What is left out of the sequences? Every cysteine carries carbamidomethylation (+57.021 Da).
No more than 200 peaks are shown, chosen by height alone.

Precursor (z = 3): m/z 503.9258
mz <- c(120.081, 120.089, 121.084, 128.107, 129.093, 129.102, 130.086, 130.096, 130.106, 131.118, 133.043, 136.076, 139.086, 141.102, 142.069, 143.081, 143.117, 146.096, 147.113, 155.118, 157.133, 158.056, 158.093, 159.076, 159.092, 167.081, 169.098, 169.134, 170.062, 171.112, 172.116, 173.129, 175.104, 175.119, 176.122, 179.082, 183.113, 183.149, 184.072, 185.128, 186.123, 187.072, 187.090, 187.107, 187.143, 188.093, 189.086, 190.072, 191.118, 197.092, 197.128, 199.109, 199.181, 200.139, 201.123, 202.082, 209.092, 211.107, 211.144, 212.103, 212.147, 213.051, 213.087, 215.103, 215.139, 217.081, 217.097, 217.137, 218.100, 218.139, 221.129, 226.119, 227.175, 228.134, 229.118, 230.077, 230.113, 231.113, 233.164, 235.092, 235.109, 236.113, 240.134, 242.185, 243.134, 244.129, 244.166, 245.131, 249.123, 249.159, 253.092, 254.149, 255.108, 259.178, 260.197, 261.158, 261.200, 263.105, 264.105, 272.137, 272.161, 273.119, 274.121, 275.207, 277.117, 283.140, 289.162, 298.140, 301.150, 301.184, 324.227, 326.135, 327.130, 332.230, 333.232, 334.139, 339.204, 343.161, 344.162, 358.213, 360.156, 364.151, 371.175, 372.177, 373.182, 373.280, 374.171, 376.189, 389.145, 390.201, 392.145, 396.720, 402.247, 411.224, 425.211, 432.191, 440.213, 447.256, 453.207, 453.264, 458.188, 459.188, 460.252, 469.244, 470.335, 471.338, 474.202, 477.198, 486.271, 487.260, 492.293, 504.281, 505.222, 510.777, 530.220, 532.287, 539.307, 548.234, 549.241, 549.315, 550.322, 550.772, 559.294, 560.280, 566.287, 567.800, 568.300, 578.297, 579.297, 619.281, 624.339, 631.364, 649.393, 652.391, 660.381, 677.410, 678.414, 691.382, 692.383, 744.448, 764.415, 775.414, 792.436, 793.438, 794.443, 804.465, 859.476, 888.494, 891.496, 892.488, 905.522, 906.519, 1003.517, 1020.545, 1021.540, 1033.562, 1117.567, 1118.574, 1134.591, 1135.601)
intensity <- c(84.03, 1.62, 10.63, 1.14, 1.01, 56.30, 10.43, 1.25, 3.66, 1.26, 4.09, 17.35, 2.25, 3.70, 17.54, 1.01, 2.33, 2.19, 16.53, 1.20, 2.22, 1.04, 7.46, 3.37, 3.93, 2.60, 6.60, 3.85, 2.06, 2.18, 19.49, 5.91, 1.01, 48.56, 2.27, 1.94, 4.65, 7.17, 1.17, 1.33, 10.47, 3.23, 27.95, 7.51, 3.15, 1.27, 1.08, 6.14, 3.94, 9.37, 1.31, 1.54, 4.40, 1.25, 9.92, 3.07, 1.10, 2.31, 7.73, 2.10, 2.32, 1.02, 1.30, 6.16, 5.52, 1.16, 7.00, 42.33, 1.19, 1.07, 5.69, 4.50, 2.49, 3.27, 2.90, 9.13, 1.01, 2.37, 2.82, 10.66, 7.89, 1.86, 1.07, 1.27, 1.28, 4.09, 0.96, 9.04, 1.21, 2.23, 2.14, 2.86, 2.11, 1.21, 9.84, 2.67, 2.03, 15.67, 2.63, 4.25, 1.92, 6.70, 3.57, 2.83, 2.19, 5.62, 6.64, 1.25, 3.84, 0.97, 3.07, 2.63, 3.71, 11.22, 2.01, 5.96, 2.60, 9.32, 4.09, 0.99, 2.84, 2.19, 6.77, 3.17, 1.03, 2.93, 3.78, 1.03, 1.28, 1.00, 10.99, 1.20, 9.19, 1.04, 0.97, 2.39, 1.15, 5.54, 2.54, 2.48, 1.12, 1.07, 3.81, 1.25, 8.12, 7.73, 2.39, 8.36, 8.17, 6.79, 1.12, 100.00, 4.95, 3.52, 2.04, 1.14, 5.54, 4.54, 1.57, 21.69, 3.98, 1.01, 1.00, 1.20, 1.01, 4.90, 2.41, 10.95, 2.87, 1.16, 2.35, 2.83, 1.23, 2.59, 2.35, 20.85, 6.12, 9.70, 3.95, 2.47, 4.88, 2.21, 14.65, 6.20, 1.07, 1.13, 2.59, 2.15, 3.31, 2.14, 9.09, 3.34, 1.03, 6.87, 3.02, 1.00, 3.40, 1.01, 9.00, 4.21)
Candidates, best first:
#1 MMINDLDKFLNR [99%]
PTMs: none
Calculated monoisotopic mass: 1508.7480 Da
Precursor error: +5.0 ppm
Matched intensity: 38%
Species: Treponema denticola
Order not shown by the fragments: none
Interpreted peaks: internal-LDKF at 504.281 | imm(F) at 120.081 | y1 at 175.119 | y4 at 549.315 | y5 at 677.410 | y6 at 792.436 | a2 at 235.092 | imm(F) M+1 at 121.084 | internal-IND at 343.161 | y3 at 402.247 | y7 at 905.522 | y9 at 1134.591 | y1-NH3 at 158.093 | y8 at 1020.545 | y2 at 289.162 | y6 M+1 at 793.438 | y5 M+1 at 678.414 | y9^2+ at 567.800 | y2-NH3 at 272.137 | y9 M+1 at 1135.601 | internal-IND M+1 at 344.162 | y4 M+1 at 550.322 | y8^2+ at 510.777 | y9-NH3 at 1117.567 | y7 M+1 at 906.519 | y8 M+1 at 1021.540 | y5^2+ at 339.204 | y7^2+ at 453.264 | y9^2+ M+1 at 568.300 | internal-MIND at 474.202 | y10^2+ at 624.339 | y5-NH3 at 660.381 | y1 M+1 at 176.122 | y6-NH3 at 775.414 | y7-NH3 at 888.494 | y6^2+ at 396.720 | y4-NH3 at 532.287 | internal-NDLD at 458.188 | y6 M+2 at 794.443 | y8-NH3 at 1003.517 | y9-NH3 M+1 at 1118.574

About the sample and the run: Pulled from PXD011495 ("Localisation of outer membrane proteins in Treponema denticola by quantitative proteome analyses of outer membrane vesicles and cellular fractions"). Species sampled: Treponema denticola ATCC 35405. Enzymatic digestion was performed using trypsin. Instrument: Q Exactive; fragmentation: HCD.